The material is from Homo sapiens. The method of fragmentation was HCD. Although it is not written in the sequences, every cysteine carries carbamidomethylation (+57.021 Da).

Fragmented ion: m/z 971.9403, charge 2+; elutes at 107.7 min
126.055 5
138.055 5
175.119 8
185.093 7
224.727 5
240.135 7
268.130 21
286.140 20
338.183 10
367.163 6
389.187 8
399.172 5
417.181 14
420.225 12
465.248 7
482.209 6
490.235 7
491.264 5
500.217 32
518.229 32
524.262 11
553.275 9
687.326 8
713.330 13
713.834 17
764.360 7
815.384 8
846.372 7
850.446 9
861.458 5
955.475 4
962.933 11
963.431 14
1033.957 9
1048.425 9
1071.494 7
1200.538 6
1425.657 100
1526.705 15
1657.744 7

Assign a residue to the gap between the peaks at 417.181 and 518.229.
Delta = 101.048; match: threonine (T) (residue mass 101.048).

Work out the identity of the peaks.
175.119 is y1 +R, 338.183 is y2 +Y, 524.262 is y3 +W, 687.326 is y4 +Y, 815.384 is y5 +Q, 1071.494 is y7 +QQ, 1200.538 is y8 +E, 1425.657 is y10 +PQ, 713.330 is y10^2, 1526.705 is y11 +T, 1657.744 is y12 +M, 185.093 is b2 +PS, 286.140 is b3 +T, 417.181 is b4 +M, 518.229 is b5 +T, 268.130 is b3-H2O, 399.172 is b4-H2O, 500.217 is b5-H2O, 389.187 is a4, 490.235 is a5, 962.933 is p-H2O^2, 963.431 is p-NH3^2, 713.834 is y10^2 13C

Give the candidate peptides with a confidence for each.
PSTMTPQEQQQYWYR - 99%

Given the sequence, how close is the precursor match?
The theoretical m/z is 971.9412, which gives an error of -1.0 ppm.

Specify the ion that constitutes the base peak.
m/z 1425.657 corresponds to y10, i.e. the last 10 residues (PQEQQQYWYR), charge 1+.

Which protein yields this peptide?
YLP motif-containing protein 1 (YLPM1, P49750), residues 285 to 299.

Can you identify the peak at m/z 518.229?
The peak at m/z 518.229 belongs to b5, i.e. the first 5 residues (PSTMT), charge 1+.